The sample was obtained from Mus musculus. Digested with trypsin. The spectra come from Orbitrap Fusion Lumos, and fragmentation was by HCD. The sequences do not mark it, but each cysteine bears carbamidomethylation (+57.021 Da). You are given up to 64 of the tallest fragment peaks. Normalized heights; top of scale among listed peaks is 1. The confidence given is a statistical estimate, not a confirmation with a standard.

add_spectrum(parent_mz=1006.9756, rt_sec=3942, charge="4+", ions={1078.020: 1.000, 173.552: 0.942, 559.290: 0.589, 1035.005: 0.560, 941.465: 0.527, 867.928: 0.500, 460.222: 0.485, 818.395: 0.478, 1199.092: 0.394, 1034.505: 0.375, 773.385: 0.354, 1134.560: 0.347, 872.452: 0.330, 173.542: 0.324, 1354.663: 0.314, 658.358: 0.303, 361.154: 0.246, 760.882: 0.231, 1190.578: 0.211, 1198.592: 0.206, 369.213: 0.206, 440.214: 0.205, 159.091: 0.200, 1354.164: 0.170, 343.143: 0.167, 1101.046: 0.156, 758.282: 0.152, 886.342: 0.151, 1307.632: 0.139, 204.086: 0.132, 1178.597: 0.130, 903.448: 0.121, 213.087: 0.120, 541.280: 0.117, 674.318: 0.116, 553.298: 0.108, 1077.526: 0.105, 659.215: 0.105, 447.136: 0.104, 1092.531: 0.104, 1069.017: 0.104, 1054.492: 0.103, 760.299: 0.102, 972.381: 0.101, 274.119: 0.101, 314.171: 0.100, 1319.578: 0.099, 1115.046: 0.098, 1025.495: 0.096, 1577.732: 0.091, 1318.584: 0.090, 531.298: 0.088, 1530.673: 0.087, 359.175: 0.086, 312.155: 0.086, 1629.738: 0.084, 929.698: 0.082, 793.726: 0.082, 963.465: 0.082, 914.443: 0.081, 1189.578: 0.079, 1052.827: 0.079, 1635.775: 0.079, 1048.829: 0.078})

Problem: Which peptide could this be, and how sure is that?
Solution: VTCVVVDVSEDDPDVQISWFVN[Deamidated]NVEVHTAQTQTHR, 0.95

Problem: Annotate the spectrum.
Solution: y18 2+ at 1078.020, b5 at 559.290, y17 2+ M+1 at 1035.005, y16 2+ at 941.465, y15 2+ at 867.928, b4 at 460.222, y14 2+ at 818.395, y20 2+ M+1 at 1199.092, y17 2+ at 1034.505, b7 at 773.385, y19 2+ at 1134.560, b8 at 872.452, y23 2+ M+1 at 1354.663, b6 at 658.358, b3 at 361.154, y13 2+ at 760.882, y20 2+ at 1198.592, int PDVQ at 440.214, imm(W) at 159.091, y23 2+ at 1354.164, b3-H2O at 343.143, y10 at 1178.597, int DP at 213.087, y4 at 541.280, int PDVQI at 553.298, int SEDD at 447.136, y18-H2O 2+ at 1069.017, int SW at 274.119, int VVD at 314.171, b12 M+1 at 1319.578, y17-H2O 2+ at 1025.495, b12 at 1318.584, a5 at 531.298, b14 at 1530.673, int CVV at 359.175, int PDV at 312.155, b15 at 1629.738, y20-H2O 2+ at 1189.578, y14 at 1635.775

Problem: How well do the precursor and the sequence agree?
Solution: The mass error is -4.4 ppm, as the calculated m/z is 1006.9800.

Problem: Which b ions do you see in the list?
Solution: b3, b4, b5, b6, b7, b8, b12, b14 and b15.